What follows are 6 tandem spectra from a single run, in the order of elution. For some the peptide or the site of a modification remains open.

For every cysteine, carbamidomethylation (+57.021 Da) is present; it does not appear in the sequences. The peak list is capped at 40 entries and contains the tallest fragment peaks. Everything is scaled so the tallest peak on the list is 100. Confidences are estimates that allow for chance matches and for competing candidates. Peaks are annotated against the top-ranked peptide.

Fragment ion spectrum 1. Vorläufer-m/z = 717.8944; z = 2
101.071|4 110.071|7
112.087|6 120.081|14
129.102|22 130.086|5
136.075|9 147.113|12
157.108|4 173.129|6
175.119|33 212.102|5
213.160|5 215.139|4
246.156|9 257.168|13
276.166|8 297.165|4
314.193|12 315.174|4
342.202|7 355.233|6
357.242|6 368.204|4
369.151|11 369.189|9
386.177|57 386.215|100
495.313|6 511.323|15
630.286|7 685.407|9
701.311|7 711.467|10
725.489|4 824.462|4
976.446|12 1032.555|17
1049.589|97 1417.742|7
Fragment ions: 175.119 y1, 386.215 y3, 824.462 y7, 386.177 b3, 157.108 y1-H2O, 368.204 y3-H2O, 369.189 y3-NH3, 369.151 b3-NH3, 1032.555 b9-NH3, 212.102 int. PN, 342.202 int. LID, 112.087 immonium R-NH3
Best match: RNDPKPLIDPNR
Confidence: probable, 90%
Theoretical neutral mass: 1433.7739 Da
Precursor error: +0.2 ppm
Share of listed intensity explained: 44%

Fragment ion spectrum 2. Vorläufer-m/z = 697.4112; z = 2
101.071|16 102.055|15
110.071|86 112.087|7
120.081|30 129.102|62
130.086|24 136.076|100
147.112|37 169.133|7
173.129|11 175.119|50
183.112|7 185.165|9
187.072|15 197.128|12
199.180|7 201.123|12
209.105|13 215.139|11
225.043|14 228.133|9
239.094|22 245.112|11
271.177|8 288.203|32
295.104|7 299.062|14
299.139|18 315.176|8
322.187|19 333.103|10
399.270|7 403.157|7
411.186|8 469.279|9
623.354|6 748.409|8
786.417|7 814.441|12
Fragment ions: 147.112 y1, 322.187 b3, 748.409 b8, 129.102 y1-H2O, 130.086 y1-NH3, 110.071 immonium H
Best match: LAHANAAVVLSTVK
Confidence: possible, 60%
Other contenders: none of these - possible, 40%

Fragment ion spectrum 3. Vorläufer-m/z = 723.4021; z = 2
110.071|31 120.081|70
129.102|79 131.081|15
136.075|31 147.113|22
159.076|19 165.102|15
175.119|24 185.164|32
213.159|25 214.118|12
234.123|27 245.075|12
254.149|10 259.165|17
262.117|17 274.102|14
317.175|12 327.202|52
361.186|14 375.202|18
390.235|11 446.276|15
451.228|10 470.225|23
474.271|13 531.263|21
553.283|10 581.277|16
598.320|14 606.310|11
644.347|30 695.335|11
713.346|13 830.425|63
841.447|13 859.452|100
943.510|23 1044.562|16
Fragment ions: 147.113 y1, 390.235 y3, 606.310 y5, 859.452 y8, 213.159 b2, 327.202 b3, 474.271 b4, 129.102 y1-H2O, 841.447 y8-H2O, 185.164 a2, 446.276 a4, 254.149 int. PGV, 361.186 int. VNF, 375.202 int. NFI, 470.225 int. PGVTD, 598.320 int. PGVTDK, 120.081 immonium F
Best match: IVNFIPGVTDKDK
Confidence: confident, 99%
Theoretical neutral mass: 1444.7926 Da
Precursor error: -2.0 ppm
Share of listed intensity explained: 53%
Protein's organism: Schistosoma mansoni

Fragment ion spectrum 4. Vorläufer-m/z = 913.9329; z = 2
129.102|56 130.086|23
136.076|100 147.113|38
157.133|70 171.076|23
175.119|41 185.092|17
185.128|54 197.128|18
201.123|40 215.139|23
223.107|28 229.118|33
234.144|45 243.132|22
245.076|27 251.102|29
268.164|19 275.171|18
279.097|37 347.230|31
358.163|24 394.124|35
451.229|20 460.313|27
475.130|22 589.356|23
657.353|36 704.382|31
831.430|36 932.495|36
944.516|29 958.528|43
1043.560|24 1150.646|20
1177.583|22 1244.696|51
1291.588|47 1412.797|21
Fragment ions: 147.113 y1, 234.144 y2, 347.230 y3, 460.313 y4, 589.356 y5, 704.382 y6, 932.495 y8, 1291.588 y11, 185.128 b2, 129.102 y1-H2O, 130.086 y1-NH3, 268.164 b3-H2O, 157.133 a2, 197.128 int. LT-H2O, 201.123 int. LS, 215.139 int. LT, 223.107 int. SY-CO, 229.118 int. DI, 243.132 int. EL, 245.076 int. DE, 251.102 int. SY, 279.097 int. YD, 358.163 int. EDI, 394.124 int. YDD, 475.130 int. DDED, 136.076 immonium Y
Best match: ALTSYDDEDIDELLSK
Confidence: confident, 99%
Theoretical neutral mass: 1825.8469 Da
Precursor error: +2.4 ppm
Share of listed intensity explained: 70%
Protein's organism: Schistosoma mansoni

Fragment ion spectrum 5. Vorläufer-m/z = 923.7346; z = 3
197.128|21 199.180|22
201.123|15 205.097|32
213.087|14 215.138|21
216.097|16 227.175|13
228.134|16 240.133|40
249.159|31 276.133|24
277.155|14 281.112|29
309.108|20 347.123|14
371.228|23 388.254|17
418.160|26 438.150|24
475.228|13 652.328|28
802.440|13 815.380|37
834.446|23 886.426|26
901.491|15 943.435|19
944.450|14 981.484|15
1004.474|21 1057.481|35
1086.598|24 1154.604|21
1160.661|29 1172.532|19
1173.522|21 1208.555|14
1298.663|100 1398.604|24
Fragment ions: 652.328 y5, 815.380 y6, 886.426 y7, 943.435 y8, 1057.481 y9, 1172.532 y10, 1398.604 y12, 205.097 b2, 276.133 b3, 1173.522 y19-NH3^2+
Best match: GFAMLDIHYCYPEDNGAYFCVAR
Confidence: probable, 90%
Theoretical neutral mass: 2768.1822 Da
Precursor error: -0.1 ppm
Share of listed intensity explained: 28%

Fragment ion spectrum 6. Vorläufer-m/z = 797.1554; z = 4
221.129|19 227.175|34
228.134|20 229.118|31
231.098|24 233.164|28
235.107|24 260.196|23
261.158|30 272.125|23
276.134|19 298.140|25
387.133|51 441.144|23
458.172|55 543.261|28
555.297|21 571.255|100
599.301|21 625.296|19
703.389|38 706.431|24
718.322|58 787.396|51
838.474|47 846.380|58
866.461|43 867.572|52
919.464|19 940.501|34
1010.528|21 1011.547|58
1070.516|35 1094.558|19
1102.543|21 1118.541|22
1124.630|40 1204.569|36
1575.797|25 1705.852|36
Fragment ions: 260.196 y2, 787.396 y7, 1705.852 y15, 231.098 b2
Best match: TEEGLFDYVILSLPLHQESNISTSHDIK
Confidence: possible, 60%
Other contenders: none of these - possible, 40%

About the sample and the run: This one is from Schistosoma mansoni. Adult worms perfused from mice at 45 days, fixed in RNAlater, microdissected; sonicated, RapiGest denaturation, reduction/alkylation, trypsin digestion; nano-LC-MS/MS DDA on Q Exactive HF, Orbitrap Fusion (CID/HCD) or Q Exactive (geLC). Experimental condition: material: male head; time: adult, 45 days after mouse infection; sex: male. The enzyme used for digestion was trypsin.